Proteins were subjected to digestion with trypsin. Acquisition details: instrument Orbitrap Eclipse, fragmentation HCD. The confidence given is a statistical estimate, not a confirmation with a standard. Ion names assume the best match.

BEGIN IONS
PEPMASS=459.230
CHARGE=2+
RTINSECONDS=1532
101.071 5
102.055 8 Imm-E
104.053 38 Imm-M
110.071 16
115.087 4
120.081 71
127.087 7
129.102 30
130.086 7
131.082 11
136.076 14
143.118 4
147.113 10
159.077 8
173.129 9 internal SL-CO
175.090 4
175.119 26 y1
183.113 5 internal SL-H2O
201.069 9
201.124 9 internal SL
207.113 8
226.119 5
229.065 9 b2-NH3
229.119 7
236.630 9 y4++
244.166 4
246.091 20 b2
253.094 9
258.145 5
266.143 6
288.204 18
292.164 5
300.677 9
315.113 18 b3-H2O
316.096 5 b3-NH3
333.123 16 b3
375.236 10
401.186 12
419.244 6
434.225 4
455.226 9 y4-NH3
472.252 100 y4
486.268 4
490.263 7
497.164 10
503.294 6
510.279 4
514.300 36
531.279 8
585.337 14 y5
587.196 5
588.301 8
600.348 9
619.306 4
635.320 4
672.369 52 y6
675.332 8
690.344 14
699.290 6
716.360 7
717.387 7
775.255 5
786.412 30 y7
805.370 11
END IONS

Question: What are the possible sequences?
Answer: MNSLPAER [almost certain, 99%]
Likely also present: LDAEEVSR, charge 2, m/z 459.73; its peaks: b2 229.12, y4 490.26, y5 619.31, y6 690.34, y7 805.37